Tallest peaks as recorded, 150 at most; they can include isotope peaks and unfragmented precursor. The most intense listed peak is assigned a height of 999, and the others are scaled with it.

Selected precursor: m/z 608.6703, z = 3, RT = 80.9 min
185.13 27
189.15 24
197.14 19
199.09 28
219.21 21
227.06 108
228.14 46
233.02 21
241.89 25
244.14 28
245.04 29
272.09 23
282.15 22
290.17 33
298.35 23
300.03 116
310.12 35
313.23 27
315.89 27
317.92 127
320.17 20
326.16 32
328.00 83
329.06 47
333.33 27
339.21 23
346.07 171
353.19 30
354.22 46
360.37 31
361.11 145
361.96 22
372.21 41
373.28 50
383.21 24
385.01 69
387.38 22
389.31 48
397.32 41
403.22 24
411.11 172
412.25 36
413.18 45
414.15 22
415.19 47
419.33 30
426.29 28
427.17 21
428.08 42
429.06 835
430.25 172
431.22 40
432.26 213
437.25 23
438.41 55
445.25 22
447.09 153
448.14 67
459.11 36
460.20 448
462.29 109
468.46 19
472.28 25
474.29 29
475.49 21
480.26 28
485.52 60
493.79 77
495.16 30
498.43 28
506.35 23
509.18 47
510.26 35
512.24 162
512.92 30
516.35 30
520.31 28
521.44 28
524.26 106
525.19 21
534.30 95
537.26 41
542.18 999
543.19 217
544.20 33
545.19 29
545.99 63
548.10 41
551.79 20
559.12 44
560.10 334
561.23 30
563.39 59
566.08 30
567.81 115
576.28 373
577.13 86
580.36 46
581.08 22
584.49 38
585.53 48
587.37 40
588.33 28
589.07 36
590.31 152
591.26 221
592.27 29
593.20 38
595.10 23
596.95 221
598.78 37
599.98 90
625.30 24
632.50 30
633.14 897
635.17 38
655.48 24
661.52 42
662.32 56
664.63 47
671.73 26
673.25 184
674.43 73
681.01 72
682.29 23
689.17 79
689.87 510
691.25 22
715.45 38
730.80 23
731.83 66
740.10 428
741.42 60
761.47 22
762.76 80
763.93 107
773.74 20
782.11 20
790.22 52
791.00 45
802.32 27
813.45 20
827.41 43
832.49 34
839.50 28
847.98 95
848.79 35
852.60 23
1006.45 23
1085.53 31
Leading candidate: [Acetyl]-SDTTILQNSTHVIKPK
Confidence in the match: 99%
Other contenders: none
PTMs: acetylation on the N-terminus
Chemical formula: C79H134N22O27
Monoisotopic mass: 1822.9789 Da
Bond coverage: 10 of 15
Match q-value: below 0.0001
Taxon: Escherichia coli
Observed mass: 1822.989 Da
Ions assigned: b5-H2O = 542.18, y11^2 = 633.14, b4-H2O = 429.06, y12^2 = 689.87, y12^3 = 460.20, y13^2 = 740.10, y10^2 = 576.28, b5 = 560.10, b5-H2O M+1 = 543.19, b6 = 673.25, b4-H2O M+1 = 430.25, b3 = 346.07, y9^2 = 512.24, b4 = 447.09, y6^2 = 361.11, a3 = 317.92, b2-H2O or y2-NH3 = 227.06, y15^2 = 847.98, b3-H2O = 328.00, b6 M+1 = 674.43, y3 = 372.21, b5 M+1 = 561.23, b2 = 245.04, y2 = 244.14

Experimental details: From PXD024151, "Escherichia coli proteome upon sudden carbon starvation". The sample is from Escherichia coli. The study compares the proteome of Escherichia coli in exponential growth in LB with cells that were suddenly shifted to carbon-free M9 salts for 4 hours. Each condition has two biological replicates, analysed label-free. Recorded for this sample: material: cells. Peptides were generated by digestion with trypsin. The instrument was LTQ Orbitrap Elite, and the fragmentation method was CID. Low-resolution MS/MS; allow 0.5 m/z on fragment masses.